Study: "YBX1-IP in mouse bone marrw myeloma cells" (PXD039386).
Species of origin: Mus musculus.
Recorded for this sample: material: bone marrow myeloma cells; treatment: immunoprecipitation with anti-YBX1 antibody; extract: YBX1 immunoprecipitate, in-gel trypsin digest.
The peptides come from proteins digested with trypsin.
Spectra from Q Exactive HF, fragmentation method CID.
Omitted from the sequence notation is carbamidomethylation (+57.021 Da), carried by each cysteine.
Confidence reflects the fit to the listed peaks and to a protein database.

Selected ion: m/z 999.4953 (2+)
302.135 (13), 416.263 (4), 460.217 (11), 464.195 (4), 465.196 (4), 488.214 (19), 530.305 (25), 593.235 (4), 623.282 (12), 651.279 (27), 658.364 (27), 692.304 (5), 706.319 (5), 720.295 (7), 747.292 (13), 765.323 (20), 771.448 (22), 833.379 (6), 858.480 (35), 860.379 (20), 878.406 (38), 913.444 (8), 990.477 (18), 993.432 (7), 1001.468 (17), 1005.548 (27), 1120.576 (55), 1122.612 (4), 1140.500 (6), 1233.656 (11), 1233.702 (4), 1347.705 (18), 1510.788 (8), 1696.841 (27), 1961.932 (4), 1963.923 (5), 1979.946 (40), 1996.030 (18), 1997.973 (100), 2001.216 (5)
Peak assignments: 1997.97 [parent] | 1120.58 [y9] | 878.41 [b7] | 858.48 [y7] | 1696.84 [y13] | 651.28 [b5] | 658.36 [y5] | 1005.55 [y8] | 530.31 [y4] | 771.45 [y6] | 765.32 [b6] | 488.21 [b4] | 1347.71 [y11] | 990.48 [parent-H2O²⁺] | 302.14 [b3] | 623.28 [a5] | 460.22 [a4] | 1233.66 [y10] | 913.44 [y14²⁺] | 993.43 [b8] | 1140.50 [b9] | 593.24 [int(EWYN)] | 416.26 [y3] | 464.20 [int(WYN)]
Ranking:
1) TAEWYNIDFSLQNQLR (prob. 0.99)
Molecular formula: C90H132N24O28
Matched intensity: 76%
Cleavages seen: 12 of 15
Observed mass: 1996.976 Da